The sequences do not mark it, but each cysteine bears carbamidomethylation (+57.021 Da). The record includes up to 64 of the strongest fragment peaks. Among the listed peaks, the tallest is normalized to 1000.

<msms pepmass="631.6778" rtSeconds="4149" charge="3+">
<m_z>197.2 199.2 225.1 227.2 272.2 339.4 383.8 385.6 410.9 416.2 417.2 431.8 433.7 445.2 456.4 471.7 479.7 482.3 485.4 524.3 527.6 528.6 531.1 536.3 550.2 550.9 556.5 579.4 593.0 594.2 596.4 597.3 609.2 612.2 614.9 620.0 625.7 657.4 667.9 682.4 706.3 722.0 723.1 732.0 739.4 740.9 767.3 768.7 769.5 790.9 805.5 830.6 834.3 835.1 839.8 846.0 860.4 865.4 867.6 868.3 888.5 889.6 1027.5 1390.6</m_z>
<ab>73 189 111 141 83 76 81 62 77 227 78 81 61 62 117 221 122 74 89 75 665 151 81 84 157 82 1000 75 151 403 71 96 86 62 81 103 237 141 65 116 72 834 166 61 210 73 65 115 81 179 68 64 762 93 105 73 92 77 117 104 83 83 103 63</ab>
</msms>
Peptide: LLSHEELEAALRDIGAR, 99%
Modified residues: none
Molecular formula: C81H137N25O27
Monoisotopic mass: 1892.0116 Da
Precursor mass error: -0.0 ppm
Cleavages seen: 11 of 16
Neutral mass: 1892.012 Da
Assigned peaks: 416.2: y4; 471.7: y9++; 536.3: y10++; 593.0: y11++; 657.4: y12++; 722.0: y13++; 790.9: y14++; 527.6: y14+++; 834.3: y15++; 556.5: y15+++; 594.2: y16+++; 227.2: b2; 739.4: b13++; 550.2: b15+++; 860.4: b16++; 199.2: a2; 531.1: y5 or b14+++; 625.7: p-H2O+++; 417.2: y4 iso1

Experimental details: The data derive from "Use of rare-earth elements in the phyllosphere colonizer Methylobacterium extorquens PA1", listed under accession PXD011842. Sampled organism(s): Methylorubrum extorquens PA1. Recorded for this sample: strain: PA1; material: bacterial cells. Digestion was done with trypsin. The instrument in this experiment was Orbitrap Fusion; ions were fragmented by HCD. Fragment masses are of low resolution, good to about 0.5 m/z.